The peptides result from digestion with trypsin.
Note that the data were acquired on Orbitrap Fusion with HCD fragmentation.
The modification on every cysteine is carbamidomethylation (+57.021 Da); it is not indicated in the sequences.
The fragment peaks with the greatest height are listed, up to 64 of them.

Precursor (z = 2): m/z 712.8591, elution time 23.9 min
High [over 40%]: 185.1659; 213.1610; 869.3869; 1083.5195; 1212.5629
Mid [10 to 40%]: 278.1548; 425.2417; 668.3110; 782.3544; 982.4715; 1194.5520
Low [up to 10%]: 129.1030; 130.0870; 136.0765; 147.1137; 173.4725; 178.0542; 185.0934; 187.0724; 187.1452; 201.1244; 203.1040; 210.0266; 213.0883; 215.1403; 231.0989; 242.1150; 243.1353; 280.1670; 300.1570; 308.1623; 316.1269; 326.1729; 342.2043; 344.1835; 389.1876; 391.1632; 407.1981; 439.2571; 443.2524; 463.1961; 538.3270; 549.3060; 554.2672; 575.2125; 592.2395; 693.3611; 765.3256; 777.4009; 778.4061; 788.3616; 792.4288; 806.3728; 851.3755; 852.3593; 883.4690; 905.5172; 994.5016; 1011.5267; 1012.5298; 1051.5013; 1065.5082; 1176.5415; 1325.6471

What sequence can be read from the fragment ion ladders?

The precursor sits at m/z 712.8591 with charge 2+, so the neutral mass is 1423.704 Da.

y ions in order from the C-terminus, measured from water plus a proton (19.018):
y1 147.1137: +128.0959 = K
y2 278.1548: +131.0411 = M
y3 407.1981: +129.0433 = E
y4 554.2672: +147.0691 = F
y5 668.3110: +114.0438 = N
y6 782.3544: +114.0434 = N
y7 869.3869: +87.0325 = S
y8 982.4715: +113.0846 = L/I
y9 1083.5195: +101.0480 = T
y10 1212.5629: +129.0434 = E
y11 1325.6471: +113.0842 = L/I
Subtract the last y ion from the whole peptide (MH+): 99.06 = V

From the N-terminus, the b series, with one proton (1.007) as its origin:
b2 213.1610: +212.1537 = a gap (could be L/I + V, in either order)
b3 342.2043: +129.0433 = E
b4 443.2524: +101.0481 = T

VIETLSNNFEMK is the matched peptide, and its calculated mass is 1423.702 Da. These steps cannot tell L from I.

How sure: 99%
Peak labels: y1 (147.1137); y2 (278.1548); y3 (407.1981); y4 (554.2672); y5 (668.3110); y6 (782.3544); y7 (869.3869); y8 (982.4715); y9 (1083.5195); y10 (1212.5629); y11 (1325.6471); b2 (213.1610); b3 (342.2043); b4 (443.2524); y1-H2O (129.1030); y1-NH3 (130.0870); y3-H2O (389.1876); y6-NH3 (765.3256); y7-H2O (851.3755); y7-NH3 (852.3593); y9-H2O (1065.5082); y10-H2O (1194.5520); b4-H2O (425.2417); b5-H2O (538.3270); a2 (185.1659); int(TL-CO) (187.1452); int(LS) (201.1244); int(ET-CO) (203.1040); int(ET-H2O) (213.0883); int(TL) (215.1403); int(ET) (231.0989); int(IE) (243.1353); int(SNN) (316.1269); int(IET-H2O) (326.1729); int(IET) (344.1835); int(NFE) (391.1632); int(SNNF) (463.1961)